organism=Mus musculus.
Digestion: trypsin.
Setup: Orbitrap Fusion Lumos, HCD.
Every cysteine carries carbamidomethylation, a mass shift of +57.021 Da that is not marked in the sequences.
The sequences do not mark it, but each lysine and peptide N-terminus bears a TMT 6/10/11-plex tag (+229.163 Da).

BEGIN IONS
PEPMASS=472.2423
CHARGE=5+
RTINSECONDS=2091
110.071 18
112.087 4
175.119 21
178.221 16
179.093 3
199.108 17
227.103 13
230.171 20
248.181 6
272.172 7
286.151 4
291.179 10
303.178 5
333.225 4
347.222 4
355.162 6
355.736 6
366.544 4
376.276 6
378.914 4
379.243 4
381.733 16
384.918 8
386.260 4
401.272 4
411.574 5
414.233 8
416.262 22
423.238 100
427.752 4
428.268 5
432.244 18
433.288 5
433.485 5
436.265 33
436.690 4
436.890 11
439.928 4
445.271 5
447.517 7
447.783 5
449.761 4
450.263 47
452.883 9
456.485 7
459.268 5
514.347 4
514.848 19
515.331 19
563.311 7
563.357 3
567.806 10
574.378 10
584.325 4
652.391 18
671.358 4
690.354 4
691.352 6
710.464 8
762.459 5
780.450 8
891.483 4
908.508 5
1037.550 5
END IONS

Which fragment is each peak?
175.12	y(1)
303.18	y(2)
416.26	y(3)
515.33	y(4)
652.39	y(5)
780.45	y(6)
908.51	y(7)
1037.55	y(8)
567.81	y(9) 2+
347.22	b(4) 2+
286.15	y(2)-NH3
891.48	y(7)-NH3
762.46	b(5)-H3PO4
381.73	b(5)-H3PO4 2+
450.26	b(6)-H3PO4 2+
563.31	b(8)-H3PO4 2+
355.16	internal-PEQ
110.07	H immonium
112.09	R-NH3 immonium
230.17	tag ion

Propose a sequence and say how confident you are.
GRHLS[Phospho]HPEPEQQHVIQR (prob. 99%)

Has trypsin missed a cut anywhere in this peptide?
The enzyme failed to cut after R2, giving a count of 1.